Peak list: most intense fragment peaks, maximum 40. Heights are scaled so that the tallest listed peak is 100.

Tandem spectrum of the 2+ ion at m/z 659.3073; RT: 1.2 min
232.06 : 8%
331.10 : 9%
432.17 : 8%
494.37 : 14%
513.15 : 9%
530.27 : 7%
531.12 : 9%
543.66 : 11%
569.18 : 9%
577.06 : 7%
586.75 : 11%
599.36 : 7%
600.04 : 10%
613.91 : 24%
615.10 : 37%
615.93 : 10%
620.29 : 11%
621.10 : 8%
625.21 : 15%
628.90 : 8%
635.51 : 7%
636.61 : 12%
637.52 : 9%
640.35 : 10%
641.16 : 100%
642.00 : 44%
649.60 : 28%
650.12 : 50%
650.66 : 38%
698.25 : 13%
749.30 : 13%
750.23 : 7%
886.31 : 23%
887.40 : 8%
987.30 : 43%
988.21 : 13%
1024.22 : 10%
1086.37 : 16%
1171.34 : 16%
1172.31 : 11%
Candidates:
  CQVTHEGSTVEK, probability 0.99
Modified residues: none
Elemental formula: C53H88N16O21S
Precursor error: -2.3 ppm
Bond coverage: 6 of 11
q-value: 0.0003
Stretches of unproven order: C1-Q2, G7-E11
Peak identities: 232.06 [b2], 331.10 [b3], 432.17 [b4], 494.37 [y9(2+)], 543.66 [y10(2+)], 569.18 [b5], 620.29 [y6], 650.12 [p-H2O(2+)], 698.25 [b6], 749.30 [y7], 750.23 [y7 M+1], 886.31 [y8], 887.40 [y8 M+1], 987.30 [y9], 988.21 [y9 M+1], 1024.22 [b10-H2O], 1086.37 [y10], 1171.34 [b11], 1172.31 [b11 M+1]

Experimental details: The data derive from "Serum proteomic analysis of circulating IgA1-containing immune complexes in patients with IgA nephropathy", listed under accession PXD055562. Source species: Homo sapiens. Protease for the digest: trypsin. Analysis was carried out on LTQ Orbitrap Velos. Expect fragment mass errors of up to 0.5 m/z.